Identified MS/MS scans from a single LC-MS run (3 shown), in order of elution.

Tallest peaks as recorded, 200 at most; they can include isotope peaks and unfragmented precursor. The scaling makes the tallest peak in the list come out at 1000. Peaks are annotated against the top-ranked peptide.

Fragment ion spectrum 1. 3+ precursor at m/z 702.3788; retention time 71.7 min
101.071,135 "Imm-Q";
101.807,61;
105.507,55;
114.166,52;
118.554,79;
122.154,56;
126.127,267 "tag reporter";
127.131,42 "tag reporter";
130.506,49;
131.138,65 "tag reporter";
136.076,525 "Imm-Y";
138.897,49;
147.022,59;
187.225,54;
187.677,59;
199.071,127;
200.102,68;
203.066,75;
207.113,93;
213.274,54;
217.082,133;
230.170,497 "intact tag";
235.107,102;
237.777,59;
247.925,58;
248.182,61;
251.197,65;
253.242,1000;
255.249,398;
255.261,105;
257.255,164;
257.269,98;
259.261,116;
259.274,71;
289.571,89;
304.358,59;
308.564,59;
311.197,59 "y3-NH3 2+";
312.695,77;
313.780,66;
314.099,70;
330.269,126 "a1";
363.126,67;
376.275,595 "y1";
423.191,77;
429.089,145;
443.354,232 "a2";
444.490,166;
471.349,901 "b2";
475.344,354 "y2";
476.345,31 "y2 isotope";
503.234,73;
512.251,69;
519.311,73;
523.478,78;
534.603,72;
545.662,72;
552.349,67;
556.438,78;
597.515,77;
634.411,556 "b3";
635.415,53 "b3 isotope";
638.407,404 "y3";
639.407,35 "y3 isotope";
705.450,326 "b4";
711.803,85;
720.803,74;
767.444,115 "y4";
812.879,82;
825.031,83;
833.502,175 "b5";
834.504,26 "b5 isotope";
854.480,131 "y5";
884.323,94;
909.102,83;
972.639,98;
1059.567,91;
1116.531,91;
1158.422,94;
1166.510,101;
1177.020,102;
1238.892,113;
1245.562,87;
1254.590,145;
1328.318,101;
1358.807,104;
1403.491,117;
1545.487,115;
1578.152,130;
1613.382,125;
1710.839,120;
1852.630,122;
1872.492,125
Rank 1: K[TMT6plex]IYAQSDSESEYVK[TMT6plex] [near certain]
Modifications: a TMT 6/10/11-plex tag on K1 and a TMT 6/10/11-plex tag on K14 | Molecular formula: C88[13C]8H151N19[15N]2O31 | Theoretical neutral mass: 2104.1094 Da | Intensity explained: 43%

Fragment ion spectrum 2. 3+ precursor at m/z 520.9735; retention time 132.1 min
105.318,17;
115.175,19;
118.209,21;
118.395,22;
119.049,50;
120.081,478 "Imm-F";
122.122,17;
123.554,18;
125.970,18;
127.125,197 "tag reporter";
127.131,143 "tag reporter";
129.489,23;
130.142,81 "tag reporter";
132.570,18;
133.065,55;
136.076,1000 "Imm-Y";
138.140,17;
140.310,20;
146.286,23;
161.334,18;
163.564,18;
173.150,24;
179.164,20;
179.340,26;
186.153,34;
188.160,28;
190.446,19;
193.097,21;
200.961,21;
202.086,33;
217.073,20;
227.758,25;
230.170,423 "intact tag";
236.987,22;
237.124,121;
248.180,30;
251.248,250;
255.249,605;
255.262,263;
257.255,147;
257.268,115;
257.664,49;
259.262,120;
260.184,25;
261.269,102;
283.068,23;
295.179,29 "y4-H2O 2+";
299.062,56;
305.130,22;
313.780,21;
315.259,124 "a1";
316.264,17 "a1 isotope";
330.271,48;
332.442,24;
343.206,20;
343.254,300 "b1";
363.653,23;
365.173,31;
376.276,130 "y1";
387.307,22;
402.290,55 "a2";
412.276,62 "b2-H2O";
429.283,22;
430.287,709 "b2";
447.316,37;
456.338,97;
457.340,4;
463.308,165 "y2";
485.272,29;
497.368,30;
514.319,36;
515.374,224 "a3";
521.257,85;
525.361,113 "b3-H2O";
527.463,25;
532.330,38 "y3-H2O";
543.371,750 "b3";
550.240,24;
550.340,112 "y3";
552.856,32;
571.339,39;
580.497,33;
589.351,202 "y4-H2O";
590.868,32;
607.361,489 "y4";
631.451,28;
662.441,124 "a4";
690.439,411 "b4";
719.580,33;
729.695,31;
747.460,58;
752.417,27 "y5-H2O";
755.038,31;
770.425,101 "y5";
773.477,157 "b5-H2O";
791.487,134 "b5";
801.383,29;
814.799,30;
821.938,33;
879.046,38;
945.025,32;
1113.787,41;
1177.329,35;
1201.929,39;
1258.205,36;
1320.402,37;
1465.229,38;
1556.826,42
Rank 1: [TMT6plex]-ISLFTYGSSK[TMT6plex] [near certain]
Modifications: a TMT 6/10/11-plex tag on the N-terminus and a TMT 6/10/11-plex tag on K10 | Molecular formula: C67[13C]8H119N13[15N]2O20 | Theoretical neutral mass: 1559.8965 Da | Intensity explained: 63% | Organism: Cyprinodon variegatus

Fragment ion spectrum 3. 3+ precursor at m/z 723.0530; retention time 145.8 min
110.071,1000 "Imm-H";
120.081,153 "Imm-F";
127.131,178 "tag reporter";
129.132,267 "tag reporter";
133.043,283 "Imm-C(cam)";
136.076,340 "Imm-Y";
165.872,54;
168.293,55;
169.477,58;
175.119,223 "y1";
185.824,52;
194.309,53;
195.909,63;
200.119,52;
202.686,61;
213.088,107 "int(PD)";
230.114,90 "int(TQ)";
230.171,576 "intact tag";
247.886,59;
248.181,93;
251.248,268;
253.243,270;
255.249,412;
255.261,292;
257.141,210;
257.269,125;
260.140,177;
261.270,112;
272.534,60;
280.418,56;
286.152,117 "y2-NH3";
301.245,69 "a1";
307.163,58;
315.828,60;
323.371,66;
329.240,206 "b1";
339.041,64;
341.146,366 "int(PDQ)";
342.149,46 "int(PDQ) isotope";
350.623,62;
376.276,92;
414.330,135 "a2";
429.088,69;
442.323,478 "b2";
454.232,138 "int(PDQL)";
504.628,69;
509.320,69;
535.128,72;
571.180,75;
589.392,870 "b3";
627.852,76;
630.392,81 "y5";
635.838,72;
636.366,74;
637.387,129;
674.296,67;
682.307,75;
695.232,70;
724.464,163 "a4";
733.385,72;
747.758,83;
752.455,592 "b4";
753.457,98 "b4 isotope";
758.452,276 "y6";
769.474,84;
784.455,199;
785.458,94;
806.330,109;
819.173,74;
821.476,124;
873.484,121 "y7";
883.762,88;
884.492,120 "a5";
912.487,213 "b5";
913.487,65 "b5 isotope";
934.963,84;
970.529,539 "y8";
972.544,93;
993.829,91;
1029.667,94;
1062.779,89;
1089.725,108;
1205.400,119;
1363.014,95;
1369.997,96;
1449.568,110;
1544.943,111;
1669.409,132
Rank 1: [TMT6plex]-VLFYC[Carbamidomethyl]HFPDQLLTQR picked at isotope +1 [near certain]
Modifications: a TMT 6/10/11-plex tag on the N-terminus and carbamidomethylation on C5 | Molecular formula: C98[13C]4H153N24[15N]O25S | Theoretical neutral mass: 2165.1295 Da | Intensity explained: 57%

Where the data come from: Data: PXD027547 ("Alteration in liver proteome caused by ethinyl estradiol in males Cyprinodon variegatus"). Source organism: Cyprinodon variegatus. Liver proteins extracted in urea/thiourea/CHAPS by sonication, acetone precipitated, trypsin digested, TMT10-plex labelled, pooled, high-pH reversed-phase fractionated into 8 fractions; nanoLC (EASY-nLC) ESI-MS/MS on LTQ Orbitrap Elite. The sample: run type: fraction series; material: liver; sex: male; TMT mix: 5 ethinyl estradiol 100 ng/L pools and 5 solvent control (DMSO) pools; time: 7 days exposure. For digestion, trypsin was used. Run on LTQ Orbitrap Elite.